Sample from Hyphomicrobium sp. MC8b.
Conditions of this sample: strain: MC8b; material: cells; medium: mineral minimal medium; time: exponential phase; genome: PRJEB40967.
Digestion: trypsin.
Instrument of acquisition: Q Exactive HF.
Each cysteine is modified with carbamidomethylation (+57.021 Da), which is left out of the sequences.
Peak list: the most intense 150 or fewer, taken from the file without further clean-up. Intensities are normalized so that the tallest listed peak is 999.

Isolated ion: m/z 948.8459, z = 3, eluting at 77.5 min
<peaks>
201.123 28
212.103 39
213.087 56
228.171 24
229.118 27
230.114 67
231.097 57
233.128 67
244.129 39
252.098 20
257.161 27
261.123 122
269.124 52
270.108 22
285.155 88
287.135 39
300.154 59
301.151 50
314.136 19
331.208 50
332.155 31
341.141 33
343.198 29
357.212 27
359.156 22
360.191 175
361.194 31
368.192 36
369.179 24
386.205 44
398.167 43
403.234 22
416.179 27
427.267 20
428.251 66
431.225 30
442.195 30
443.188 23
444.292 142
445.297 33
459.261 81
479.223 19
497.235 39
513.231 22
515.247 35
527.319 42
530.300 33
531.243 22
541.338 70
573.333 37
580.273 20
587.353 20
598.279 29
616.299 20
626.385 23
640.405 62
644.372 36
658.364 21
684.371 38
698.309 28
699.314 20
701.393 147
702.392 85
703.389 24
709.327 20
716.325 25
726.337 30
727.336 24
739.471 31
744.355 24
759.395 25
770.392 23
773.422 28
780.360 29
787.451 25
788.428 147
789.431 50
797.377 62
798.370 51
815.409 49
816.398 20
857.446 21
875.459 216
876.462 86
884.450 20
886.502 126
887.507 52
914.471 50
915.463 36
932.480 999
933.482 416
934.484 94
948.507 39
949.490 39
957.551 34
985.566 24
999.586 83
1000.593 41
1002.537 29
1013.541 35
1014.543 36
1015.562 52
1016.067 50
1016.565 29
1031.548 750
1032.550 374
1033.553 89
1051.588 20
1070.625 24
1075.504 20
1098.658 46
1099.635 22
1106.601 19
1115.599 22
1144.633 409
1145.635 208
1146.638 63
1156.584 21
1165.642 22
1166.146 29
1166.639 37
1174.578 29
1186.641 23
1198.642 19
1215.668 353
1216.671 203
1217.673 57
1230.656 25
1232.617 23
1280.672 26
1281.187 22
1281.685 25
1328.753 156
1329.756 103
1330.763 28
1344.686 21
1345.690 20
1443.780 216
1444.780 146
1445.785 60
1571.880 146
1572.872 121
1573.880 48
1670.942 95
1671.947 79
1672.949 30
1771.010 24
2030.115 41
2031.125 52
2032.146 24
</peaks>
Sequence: VGQTETQAPYVVKDIAIVGSSGAELGVR
ID confidence: 0.99
Formula: C124H206N34O42
Calculated monoisotopic mass: 2843.5029 Da
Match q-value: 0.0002
Protein: Methanol dehydrogenase (Cytochrome) large subunit apoprotein (SAMN04488557_2193, A0A1I7NHC5)
Residues: 186-213
Measured neutral mass: 2843.516 Da
Peak labels:
  331.208 y3
  444.292 y4
  573.333 y5
  644.372 y6
  701.393 y7
  788.428 y8
  875.459 y9
  932.480 y10
  1031.548 y11
  1144.633 y12
  1215.668 y13
  1328.753 y14
  1443.780 y15
  1571.880 y16
  1670.942 y17
  2030.115 y20
  1015.562 y20^2+
  1165.642 y23^2+
  285.155 b3
  386.205 b4
  515.247 b5
  616.299 b6
  744.355 b7
  1075.504 b10
  1174.578 b11
  427.267 y4-NH3
  684.371 y7-NH3
  857.446 y9-H2O
  914.471 y10-H2O
  1013.541 y11-H2O
  1198.642 y13-NH3
  1106.601 y22-NH3^2+
  368.192 b4-H2O
  369.179 b4-NH3
  497.235 b5-H2O
  598.279 b6-H2O
  726.337 b7-H2O
  797.377 b8-H2O
  798.370 b8-NH3
  257.161 a3
  201.123 DI-CO internal
  212.103 QT-H2O internal
  213.087 TE-H2O internal
  228.171 VK internal
  229.118 DI internal
  230.114 QT internal
  231.097 TE internal
  233.128 PY-CO internal
  244.129 KD internal
  261.123 PY internal
  269.124 GQT-H2O internal
  287.135 GQT internal
  300.154 DIA internal
  301.151 TQA internal
  343.198 VKD internal
  357.212 KDI internal
  359.156 QTE internal
  360.191 PYV internal
  416.179 GQTE internal
  428.251 KDIA internal
  431.225 APYV internal
  459.261 PYVV internal
  587.353 PYVVK internal
  361.194 PYV internal 13C
  445.297 y4 13C
  702.392 y7 13C
  703.389 y7 13C2
  727.336 b7-H2O 13C
  789.431 y8 13C
  876.462 y9 13C
  933.482 y10 13C
  934.484 y10 13C2
  1014.543 y11-H2O 13C
  1016.067 y20^2+ 13C
  1016.565 y20^2+ 13C2
  1032.550 y11 13C
  1033.553 y11 13C2
  1145.635 y12 13C
  1146.638 y12 13C2
  1166.146 y23^2+ 13C
  1166.639 y23^2+ 13C2
  1216.671 y13 13C
  1217.673 y13 13C2
  1329.756 y14 13C
  1330.763 y14 13C2
  1444.780 y15 13C
  1445.785 y15 13C2
  1572.872 y16 13C
  1573.880 y16 13C2
  1671.947 y17 13C
  1672.949 y17 13C2
  2031.125 y20 13C
  2032.146 y20 13C2